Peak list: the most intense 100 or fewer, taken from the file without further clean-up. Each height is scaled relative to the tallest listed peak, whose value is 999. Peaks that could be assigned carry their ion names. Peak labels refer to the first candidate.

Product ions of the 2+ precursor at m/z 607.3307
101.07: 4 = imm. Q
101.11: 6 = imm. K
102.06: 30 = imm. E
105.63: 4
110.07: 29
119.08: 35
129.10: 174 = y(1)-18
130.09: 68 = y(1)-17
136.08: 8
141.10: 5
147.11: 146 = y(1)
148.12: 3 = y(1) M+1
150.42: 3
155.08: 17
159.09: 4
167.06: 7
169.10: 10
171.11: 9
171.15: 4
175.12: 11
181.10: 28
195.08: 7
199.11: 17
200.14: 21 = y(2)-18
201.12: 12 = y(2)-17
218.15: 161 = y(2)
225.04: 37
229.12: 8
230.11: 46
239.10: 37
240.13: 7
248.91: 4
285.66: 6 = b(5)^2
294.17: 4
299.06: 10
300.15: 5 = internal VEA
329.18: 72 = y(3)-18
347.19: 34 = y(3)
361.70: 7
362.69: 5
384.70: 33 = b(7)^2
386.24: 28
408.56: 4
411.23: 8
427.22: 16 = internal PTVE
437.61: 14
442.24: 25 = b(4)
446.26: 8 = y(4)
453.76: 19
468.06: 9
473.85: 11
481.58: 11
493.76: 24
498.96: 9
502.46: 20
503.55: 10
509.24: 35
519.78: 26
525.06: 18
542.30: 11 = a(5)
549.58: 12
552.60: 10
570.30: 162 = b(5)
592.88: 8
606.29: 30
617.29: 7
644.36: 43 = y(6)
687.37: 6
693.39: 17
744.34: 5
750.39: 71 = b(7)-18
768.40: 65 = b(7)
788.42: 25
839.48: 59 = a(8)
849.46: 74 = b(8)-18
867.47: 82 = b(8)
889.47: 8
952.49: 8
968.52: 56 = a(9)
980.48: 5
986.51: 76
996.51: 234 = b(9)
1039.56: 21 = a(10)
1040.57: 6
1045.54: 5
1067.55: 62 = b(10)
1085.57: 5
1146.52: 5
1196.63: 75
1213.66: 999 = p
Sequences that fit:
#1 RGEVQPTVEAK (confident, 99%)
Formula: C51H88N16O18
Calculated monoisotopic mass: 1212.6463 Da
Bond coverage: 6 of 10
Protein match: C3H1-type domain-containing protein (Tb09.211.1070, Q38E49)
Protein's organism: Trypanosoma brucei
Residues whose order the peaks leave open: R1-V4, P6-T7

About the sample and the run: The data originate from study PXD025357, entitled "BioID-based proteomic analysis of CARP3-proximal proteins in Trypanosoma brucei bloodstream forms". Material from Trypanosoma brucei was analysed. The sample: material: cells; time: bloodstream form. Protease used: trypsin. Note that the instrument was Q Exactive. Note that fragments of known charge are reported as if singly charged.